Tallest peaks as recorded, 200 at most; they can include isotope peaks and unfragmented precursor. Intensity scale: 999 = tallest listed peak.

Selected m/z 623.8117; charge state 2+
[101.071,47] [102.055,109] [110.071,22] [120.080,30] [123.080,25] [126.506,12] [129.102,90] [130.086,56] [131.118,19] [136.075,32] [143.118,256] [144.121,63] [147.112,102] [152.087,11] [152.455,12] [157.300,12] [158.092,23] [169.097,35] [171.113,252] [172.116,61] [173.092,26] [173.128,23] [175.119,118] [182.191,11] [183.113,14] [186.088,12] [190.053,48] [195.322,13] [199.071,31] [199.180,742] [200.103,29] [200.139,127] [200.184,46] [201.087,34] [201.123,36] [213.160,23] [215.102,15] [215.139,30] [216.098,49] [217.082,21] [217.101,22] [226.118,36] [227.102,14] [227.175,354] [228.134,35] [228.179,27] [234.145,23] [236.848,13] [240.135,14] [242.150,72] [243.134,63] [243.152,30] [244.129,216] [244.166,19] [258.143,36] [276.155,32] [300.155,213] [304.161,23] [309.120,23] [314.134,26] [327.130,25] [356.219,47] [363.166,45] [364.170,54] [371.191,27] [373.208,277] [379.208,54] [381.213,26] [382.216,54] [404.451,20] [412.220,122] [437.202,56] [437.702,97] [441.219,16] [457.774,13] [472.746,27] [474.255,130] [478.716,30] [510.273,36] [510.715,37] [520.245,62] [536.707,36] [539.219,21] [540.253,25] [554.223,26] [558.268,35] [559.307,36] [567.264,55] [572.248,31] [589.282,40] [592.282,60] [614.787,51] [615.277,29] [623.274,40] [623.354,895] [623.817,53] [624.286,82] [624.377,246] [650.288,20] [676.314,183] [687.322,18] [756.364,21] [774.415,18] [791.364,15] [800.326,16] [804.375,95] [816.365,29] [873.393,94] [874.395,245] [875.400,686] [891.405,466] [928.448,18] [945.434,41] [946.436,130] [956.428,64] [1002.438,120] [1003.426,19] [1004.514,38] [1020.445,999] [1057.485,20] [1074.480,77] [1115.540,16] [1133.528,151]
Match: LLESQSDTPEK, probability 0.99
Mods: none; Precursor error: -0.0 ppm; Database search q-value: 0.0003; Precursor neutral mass: 1245.609 Da; Order not shown by the fragments: none
Marked peaks: Q immonium (101.071), E immonium (102.055), y1-H2O (129.102), y1-NH3 (130.086), y1 (147.112), int(ES-H2O) (199.071), a2 (199.180), a2 isotope (200.184), int(LE-CO) (215.139), int(SQ) (216.098), int(ES) (217.082), int(PE) (227.102), b2 (227.175), b2 isotope (228.179), int(LE) (243.134), y2-H2O (258.143), y2 (276.155), int(DTP) (314.134), b3 (356.219), y3 (373.208), y8-H2O²⁺ (437.202), y4 (474.255), y10-H2O²⁺ (558.268), y10²⁺ (567.264), y5 (589.282), y6 (676.314), y7 (804.375), y8-H2O (873.393), y8 (891.405), y9-H2O (1002.438), y9-NH3 (1003.426), y9 (1020.445), y10 (1133.528)

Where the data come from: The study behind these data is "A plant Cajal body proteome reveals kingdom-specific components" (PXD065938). The sample is from Nicotiana benthamiana. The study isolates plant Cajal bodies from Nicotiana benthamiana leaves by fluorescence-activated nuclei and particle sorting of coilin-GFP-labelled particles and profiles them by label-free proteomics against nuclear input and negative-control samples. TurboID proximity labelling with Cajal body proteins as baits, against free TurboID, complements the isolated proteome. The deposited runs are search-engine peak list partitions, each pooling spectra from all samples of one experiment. Formaldehyde-fixed leaves; FANS then FAPS of CoilinA-GFP particles, ultracentrifugation; or TurboID biotin labelling with streptavidin enrichment. SDS-PAGE in-gel digestion, C18 StageTips; nanoLC-MS/MS on Exploris 480 (top20 HCD) or Q Exactive HF (top7). Conditions of this sample: material: leaf nuclear fractions and isolated Cajal bodies; extract: fluorescence-activated sorted nuclei and particles, crosslink reversed; method: label-free, Orbitrap Exploris 480, top20 HCD; pooled peak list. Digest: trypsin. The software merged each recognised isotope cluster into one peak at charge 1.